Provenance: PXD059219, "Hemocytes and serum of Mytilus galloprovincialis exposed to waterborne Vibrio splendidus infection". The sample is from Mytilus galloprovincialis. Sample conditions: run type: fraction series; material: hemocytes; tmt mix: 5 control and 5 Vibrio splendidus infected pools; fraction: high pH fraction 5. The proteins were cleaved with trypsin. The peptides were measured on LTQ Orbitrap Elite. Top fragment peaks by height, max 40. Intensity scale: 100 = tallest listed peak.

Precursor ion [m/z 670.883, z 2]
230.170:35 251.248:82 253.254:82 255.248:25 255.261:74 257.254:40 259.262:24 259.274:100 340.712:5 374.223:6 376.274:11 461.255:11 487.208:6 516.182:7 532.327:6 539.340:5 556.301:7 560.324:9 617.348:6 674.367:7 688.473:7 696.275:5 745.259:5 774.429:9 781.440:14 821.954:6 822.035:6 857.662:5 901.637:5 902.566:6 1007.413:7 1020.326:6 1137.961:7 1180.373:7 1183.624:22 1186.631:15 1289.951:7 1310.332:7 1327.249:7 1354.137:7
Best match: [TMT6plex]-GSSVGGQYK[TMT6plex]
Reliability: 90%
Competing matches: none
Elemental formula: C53[13C]8H99N13[15N]2O18
Calculated monoisotopic mass: 1339.7502 Da
Explained intensity: 16%
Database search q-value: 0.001
Species: Mytilus galloprovincialis
Precursor neutral mass: 1339.751 Da
Stretches of unproven order: G1-S2
Ion assignments:
230.170 35 tag ion
251.248 82 ?
253.254 82 ?
255.248 25 ?
255.261 74 ?
257.254 40 ?
259.262 24 ?
259.274 100 ?
340.712 5 ?
374.223 6 b_2
376.274 11 y_1
461.255 11 b_3
487.208 6 ?
516.182 7 ?
532.327 6 a_4
539.340 5 y_2
556.301 7 ?
560.324 9 b_4
617.348 6 b_5
674.367 7 b_6
688.473 7 ?
696.275 5 ?
745.259 5 ?
774.429 9 ?
781.440 14 y_5
821.954 6 ?
822.035 6 ?
857.662 5 ?
901.637 5 ?
902.566 6 ?
1007.413 7 ?
1020.326 6 ?
1137.961 7 ?
1180.373 7 ?
1183.624 22 ?
1186.631 15 ?
1289.951 7 ?
1310.332 7 ?
1327.249 7 ?
1354.137 7 ?